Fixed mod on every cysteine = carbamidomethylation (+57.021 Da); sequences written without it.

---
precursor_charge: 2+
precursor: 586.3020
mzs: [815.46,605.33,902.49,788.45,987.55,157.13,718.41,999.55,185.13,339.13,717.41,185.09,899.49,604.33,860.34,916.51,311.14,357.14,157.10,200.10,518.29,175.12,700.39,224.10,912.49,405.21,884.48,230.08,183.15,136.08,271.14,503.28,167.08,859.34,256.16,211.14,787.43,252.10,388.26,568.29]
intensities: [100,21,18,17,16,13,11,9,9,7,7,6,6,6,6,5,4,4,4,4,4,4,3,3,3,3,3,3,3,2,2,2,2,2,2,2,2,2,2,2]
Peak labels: 175.12 y1+ +R; 405.21 y3+ +TE; 518.29 y4+ +L; 605.33 y5+ +S; 718.41 y6+ +L; 815.46 y7+ +P; 902.49 y8+ +S; 999.55 y9+ +P; 357.14 b4+; 700.39 y6-H2O+; 884.48 y8-H2O+; 252.10 b3-H2O+; 339.13 b4-H2O+; 157.10 int PS-CO; 167.08 int PS-H2O; 183.15 int PL-CO; 185.09 int PS; 211.14 int PL
ID: N[+0.9840]GPSPLSLTER [0.98]
Chemical formula: C49H82N14O19 | Calculated mass: 1170.5881 Da | Mass error: +1.2 ppm | Explained intensity: 64% | From protein: WD repeat and HMG-box DNA-binding protein 1 (LOC113502160, A0A7E5WFA3) | Order taken from the database: N1-G2, T9-E10

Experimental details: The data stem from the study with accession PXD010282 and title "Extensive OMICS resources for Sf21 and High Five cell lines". The study's record names Spodoptera frugiperda and Trichoplusia ni. Sample conditions: strain: High Five; material: cells; extract: tryptic peptides, high pH reversed-phase prefractionated; method: MaxQuant Andromeda peak list, HCD FTMS. The digest was prepared with trypsin. Multiply charged fragments may be listed at their singly charged m/z, since the data were charge-deconvoluted.